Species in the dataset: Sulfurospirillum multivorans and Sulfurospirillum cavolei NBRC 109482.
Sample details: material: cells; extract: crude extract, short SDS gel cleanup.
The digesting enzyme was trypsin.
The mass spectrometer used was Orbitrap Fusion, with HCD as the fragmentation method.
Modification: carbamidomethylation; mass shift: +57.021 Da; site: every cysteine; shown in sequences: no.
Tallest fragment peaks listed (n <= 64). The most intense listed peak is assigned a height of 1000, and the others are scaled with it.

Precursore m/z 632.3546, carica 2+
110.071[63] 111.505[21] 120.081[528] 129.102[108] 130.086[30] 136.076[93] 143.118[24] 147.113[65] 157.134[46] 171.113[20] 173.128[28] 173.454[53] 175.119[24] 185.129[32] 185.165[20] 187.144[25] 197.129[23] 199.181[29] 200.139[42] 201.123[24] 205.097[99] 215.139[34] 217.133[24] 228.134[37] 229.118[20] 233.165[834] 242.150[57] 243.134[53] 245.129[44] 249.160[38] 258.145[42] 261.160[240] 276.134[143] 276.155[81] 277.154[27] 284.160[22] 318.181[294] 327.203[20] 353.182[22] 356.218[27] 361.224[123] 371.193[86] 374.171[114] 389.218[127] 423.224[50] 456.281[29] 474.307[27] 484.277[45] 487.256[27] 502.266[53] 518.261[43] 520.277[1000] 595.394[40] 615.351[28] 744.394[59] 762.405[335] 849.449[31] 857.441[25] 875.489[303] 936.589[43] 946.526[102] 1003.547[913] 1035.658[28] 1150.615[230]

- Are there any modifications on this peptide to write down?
  No modification to report.

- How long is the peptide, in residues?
  Peptide length = 11 residues.

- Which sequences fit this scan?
  1) IFGAIELPFEK	99%

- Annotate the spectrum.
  {"147.113": "y1", "276.155": "y2", "423.224": "y3", "520.277": "y4", "762.405": "y6", "875.489": "y7", "946.526": "y8", "1003.547": "y9", "1150.615": "y10", "261.160": "b2", "318.181": "b3", "389.218": "b4", "129.102": "y1-H2O", "130.086": "y1-NH3", "258.145": "y2-H2O", "502.266": "y4-H2O", "615.351": "y5-H2O", "744.394": "y6-H2O", "233.165": "a2", "361.224": "a4", "157.134": "internal AI-CO", "185.129": "internal AI", "205.097": "internal FG", "215.139": "internal IE-CO", "217.133": "internal PF-CO", "242.150": "internal GAI", "243.134": "internal IE", "245.129": "internal PF", "276.134": "internal FGA", "356.218": "internal IEL", "371.193": "internal GAIE", "374.171": "internal PFE", "487.256": "internal ELPF", "120.081": "immonium F"}
Likely co-fragmented peptide: NLVEVLPLIPR (2+), giving y1 175.119, b2 228.134, b3 327.203, y5 595.394, y8 936.589, y9 1035.658